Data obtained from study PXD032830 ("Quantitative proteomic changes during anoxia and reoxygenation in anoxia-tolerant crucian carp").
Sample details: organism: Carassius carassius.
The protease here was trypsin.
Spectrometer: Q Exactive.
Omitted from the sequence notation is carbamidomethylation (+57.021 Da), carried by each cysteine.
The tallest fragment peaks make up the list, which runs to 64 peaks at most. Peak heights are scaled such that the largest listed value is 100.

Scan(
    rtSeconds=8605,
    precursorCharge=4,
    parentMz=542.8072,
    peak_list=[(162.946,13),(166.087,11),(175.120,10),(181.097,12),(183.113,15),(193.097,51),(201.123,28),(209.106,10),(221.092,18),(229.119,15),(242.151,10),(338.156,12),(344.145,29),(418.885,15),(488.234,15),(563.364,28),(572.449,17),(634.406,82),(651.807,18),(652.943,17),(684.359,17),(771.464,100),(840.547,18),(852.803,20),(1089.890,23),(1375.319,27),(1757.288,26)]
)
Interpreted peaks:
175.12,y1
563.36,y4
634.41,y5
771.46,y6
229.12,b2
344.15,b3
684.36,b7
201.12,a2
209.11,int HA
242.15,int GAL
Peptide: IDDLVGALSALSELHAFKLR
How sure: 90%
Elemental formula: C98H162N26O29
Theoretical neutral mass: 2167.2001 Da
Error: -0.2 ppm
Matched intensity: 50%
Bond coverage: 7 of 19
Observed mass: 2167.200 Da
Order not shown by the fragments: I1-D2, L4-A7, L8-L14, F17-L19